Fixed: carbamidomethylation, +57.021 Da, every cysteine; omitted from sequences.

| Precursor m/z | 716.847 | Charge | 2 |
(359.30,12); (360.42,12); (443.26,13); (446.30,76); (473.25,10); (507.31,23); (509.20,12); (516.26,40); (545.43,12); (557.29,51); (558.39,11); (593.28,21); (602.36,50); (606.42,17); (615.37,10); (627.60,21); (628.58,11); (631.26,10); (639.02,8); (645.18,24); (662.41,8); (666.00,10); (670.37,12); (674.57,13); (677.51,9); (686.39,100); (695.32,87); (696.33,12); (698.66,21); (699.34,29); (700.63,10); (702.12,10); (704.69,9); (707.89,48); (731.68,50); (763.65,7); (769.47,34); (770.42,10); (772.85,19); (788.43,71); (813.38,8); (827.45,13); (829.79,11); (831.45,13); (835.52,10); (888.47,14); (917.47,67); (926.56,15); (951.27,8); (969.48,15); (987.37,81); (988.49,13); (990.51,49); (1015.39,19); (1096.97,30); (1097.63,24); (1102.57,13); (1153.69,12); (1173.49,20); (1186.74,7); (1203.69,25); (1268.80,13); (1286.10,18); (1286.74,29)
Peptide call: [Carbamyl]-WTNAEGEGVWIK
How sure: 90%
Lower-ranked matches: none
Elemental formula: C65H93N17O20; Explained intensity: 39%; Backbone bonds with an ion: 9 of 11; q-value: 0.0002; Source protein: Vegetative catalase (katA, P26901); Location: 201-212
Fragment annotation:
446.30,y3
545.43,y4
602.36,y5
788.43,y7
917.47,y8
988.49,y9
1102.57,y10
1203.69,y11
516.26,b4
645.18,b5
831.45,b7
888.47,b8
987.37,b9
1173.49,b10
1186.74,y11-NH3
813.38,b7-H2O
969.48,b9-H2O
707.89,precursor-H2O++

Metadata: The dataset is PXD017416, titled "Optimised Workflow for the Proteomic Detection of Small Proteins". Organism: Bacillus subtilis subsp. subtilis str. 168. Sample conditions: strain: 168 trp+; material: cells; extract: Lys-C digest; method: LTQ Orbitrap Elite, CID. Fragment ions were generated by CID. Fragment tolerance: 0.5 m/z.